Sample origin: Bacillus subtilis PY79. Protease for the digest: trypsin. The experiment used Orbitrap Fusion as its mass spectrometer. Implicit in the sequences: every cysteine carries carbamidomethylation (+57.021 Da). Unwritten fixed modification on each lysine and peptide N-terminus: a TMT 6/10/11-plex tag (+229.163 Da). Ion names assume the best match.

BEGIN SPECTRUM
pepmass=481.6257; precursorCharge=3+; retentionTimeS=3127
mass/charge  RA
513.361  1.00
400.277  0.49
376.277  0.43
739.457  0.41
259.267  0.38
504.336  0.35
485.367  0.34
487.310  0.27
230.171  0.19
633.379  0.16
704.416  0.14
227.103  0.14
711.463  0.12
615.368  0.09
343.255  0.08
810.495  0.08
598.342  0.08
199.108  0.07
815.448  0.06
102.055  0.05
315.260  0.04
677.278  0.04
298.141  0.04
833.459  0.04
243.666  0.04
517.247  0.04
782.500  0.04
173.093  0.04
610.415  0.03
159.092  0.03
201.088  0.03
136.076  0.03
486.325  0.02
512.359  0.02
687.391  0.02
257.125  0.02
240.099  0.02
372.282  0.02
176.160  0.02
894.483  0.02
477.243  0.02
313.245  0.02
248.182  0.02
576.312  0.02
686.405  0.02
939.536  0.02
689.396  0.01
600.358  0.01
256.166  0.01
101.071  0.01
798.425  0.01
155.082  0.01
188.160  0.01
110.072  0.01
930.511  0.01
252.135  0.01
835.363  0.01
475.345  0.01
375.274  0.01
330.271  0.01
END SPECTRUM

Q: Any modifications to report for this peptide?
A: No, nothing to report.

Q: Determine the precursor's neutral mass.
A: Evaluating 3 × (m/z − 1.00728) gives 1441.855 Da.

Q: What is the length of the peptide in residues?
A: Its length is 9 residues.

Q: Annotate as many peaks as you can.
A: 376.28 -> y1 +K, 504.34 -> y2 +Q, 633.38 -> y3 +E, 704.42 -> y4 +A, 833.46 -> y5 +E, 930.51 -> y6 +P, 343.26 -> b1 +L, 400.28 -> b2 +G, 513.36 -> b3 +I, 610.42 -> b4 +P, 739.46 -> b5 +E, 810.50 -> b6 +A, 939.54 -> b7 +E, 486.33 -> y2-H2O, 487.31 -> y2-NH3, 615.37 -> y3-H2O, 686.41 -> y4-H2O, 687.39 -> y4-NH3, 815.45 -> y5-H2O, 315.26 -> a1, 372.28 -> a2, 485.37 -> a3, 711.46 -> a5, 782.50 -> a6, 173.09 -> int EA-CO, 199.11 -> int PE-CO, 201.09 -> int EA, 227.10 -> int PE, 298.14 -> int PEA, 101.07 -> Imm-Q, 102.06 -> Imm-E, 230.17 -> intact tag

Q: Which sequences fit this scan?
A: LGIPEAEQK
Estimated probability: 99%

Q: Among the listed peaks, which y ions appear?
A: y1, y2, y3, y4, y5 and y6.